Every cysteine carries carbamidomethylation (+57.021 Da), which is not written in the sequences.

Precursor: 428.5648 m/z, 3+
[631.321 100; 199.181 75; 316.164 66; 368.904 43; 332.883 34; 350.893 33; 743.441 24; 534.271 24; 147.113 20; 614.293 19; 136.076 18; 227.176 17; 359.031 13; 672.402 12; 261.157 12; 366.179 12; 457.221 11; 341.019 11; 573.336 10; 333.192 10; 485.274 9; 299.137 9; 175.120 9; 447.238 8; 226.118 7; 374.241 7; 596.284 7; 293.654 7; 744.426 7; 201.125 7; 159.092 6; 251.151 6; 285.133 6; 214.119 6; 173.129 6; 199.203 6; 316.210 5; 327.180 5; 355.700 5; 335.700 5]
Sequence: DIHFTPAQINK
P(correct): 99%
Theoretical neutral mass: 1282.6670 Da
Mass error: +4.3 ppm
Matched intensity: 16%
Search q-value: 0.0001
Fragment ions: y1 = 147.113, a2 = 201.125, y2 = 261.157, y6-17^2+ = 327.180, y6^2+ = 335.700, b3 = 366.179, y3 = 374.241, y4-17 = 485.274, y5 = 573.336, b5-18 = 596.284, b5 = 614.293

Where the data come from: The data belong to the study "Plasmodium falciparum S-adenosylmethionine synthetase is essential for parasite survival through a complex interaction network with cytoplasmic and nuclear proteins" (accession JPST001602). Conditions of this sample: organism: Plasmodium falciparum; strain: NF54; extract: streptavidin pull-down of biotinylated proteins; method: nanoLC-MS/MS Orbitrap Exploris 480 DDA positive mode. Protein digestion was performed with trypsin. Note that fragmentation was by HCD.